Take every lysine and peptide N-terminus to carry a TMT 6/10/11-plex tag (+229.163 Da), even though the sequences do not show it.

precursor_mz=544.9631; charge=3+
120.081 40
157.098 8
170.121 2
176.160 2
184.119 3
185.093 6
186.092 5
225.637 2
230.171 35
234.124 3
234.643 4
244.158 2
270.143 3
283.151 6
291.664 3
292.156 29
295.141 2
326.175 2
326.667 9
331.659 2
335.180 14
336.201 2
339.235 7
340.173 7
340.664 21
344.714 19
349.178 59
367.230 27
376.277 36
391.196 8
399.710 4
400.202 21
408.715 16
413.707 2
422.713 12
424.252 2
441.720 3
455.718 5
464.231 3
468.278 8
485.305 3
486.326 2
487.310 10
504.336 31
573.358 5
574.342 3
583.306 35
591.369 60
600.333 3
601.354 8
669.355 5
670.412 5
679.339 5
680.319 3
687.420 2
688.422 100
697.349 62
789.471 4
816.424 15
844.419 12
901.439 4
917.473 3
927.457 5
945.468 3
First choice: HTDNFTPSQK - 0.99
Modified residues: only the fixed ones
Explained intensity: 85%
Bonds covered: 9 of 9
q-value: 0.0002
Order not shown by the fragments: none
Assignments: {"F immonium": 120.081, "int PS-CO": 157.098, "b1++": 184.119, "int PS": 185.093, "b2-H2O++": 225.637, "tag ion": 230.171, "b2++": 234.643, "y2-NH3++": 244.158, "b3-H2O++": 283.151, "b3++": 292.156, "y4-NH3++": 336.201, "a1": 339.235, "b4-H2O++": 340.173, "b4-NH3++": 340.664, "y4++": 344.714, "b4++": 349.178, "b1": 367.230, "y1": 376.277, "b5-H2O++": 413.707, "b5++": 422.713, "b6-H2O++": 464.231, "b2": 468.278, "y2-H2O": 486.326, "y2-NH3": 487.310, "y2": 504.336, "y3-H2O": 573.358, "y3-NH3": 574.342, "b3": 583.306, "y3": 591.369, "a4": 669.355, "y4-H2O": 670.412, "b4-H2O": 679.339, "b4-NH3": 680.319, "y4": 688.422, "b4": 697.349, "y5": 789.471, "a5": 816.424, "b5": 844.419, "a6": 917.473, "b6-H2O": 927.457, "b6": 945.468}

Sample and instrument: Material from Drosophila melanogaster was analysed. Experimental condition: run type: fraction series; strain: w1118; material: thorax (skeletal muscle), male; mixed conditions: age 1 week and 8 weeks; fraction: 14. Digestion protease: trypsin. Fragmentation by HCD; spectra measured on Orbitrap Fusion.